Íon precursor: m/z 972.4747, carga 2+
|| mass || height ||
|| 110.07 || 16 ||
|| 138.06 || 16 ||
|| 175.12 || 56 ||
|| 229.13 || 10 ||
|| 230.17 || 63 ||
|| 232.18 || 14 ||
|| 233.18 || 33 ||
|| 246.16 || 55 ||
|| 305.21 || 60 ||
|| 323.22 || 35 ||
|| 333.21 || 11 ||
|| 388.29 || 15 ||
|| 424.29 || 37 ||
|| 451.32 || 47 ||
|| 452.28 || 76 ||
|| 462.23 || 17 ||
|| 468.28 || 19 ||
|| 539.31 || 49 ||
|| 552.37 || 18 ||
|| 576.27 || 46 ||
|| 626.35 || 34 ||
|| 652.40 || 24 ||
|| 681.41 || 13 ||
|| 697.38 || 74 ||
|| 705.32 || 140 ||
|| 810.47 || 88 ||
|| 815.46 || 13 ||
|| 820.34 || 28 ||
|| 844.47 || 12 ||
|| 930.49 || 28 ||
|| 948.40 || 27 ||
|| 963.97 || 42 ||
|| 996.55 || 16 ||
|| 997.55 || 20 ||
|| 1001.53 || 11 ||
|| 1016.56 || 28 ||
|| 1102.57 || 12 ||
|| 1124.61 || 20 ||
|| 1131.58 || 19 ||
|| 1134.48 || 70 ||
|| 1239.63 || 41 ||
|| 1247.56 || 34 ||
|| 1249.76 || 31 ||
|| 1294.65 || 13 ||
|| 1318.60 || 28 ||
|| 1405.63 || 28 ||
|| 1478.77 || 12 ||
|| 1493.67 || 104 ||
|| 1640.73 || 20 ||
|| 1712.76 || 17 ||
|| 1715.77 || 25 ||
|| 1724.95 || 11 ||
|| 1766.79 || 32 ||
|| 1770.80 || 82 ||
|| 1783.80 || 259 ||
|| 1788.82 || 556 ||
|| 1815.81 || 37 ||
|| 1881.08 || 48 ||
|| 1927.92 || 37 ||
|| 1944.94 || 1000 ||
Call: [TMTpro]-FSSALWQDENSEAR (99%)
Chemical formula: C78[13C]7H127N21[15N]2O29 | Precursor error: +0.1 ppm | Organism: Python bivittatus | Order not shown by the fragments: S11-E12
Annotated peaks: 175.12 -> y(1); 246.16 -> y(2); 462.23 -> y(4); 576.27 -> y(5); 705.32 -> y(6); 820.34 -> y(7); 948.40 -> y(8); 1134.48 -> y(9); 1247.56 -> y(10); 1318.60 -> y(11); 1405.63 -> y(12); 452.28 -> b(1); 539.31 -> b(2); 626.35 -> b(3); 697.38 -> b(4); 810.47 -> b(5); 996.55 -> b(6); 1124.61 -> b(7); 1239.63 -> b(8); 229.13 -> y(2)-NH3; 424.29 -> a(1); 305.21 -> tag ion; 997.55 -> b(6) isotope

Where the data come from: The sample was obtained from Python bivittatus. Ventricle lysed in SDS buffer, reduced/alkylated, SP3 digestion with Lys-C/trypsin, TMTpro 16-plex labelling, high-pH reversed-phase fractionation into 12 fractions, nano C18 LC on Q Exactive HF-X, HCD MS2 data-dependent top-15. Sample details: material: heart ventricle tissue; mixed: pooled feeding timepoints (TMT multiplex). Proteolysis was carried out with trypsin. MS used: Q Exactive HF-X. Fragments with a clear isotope pattern were recalculated as singly charged ions.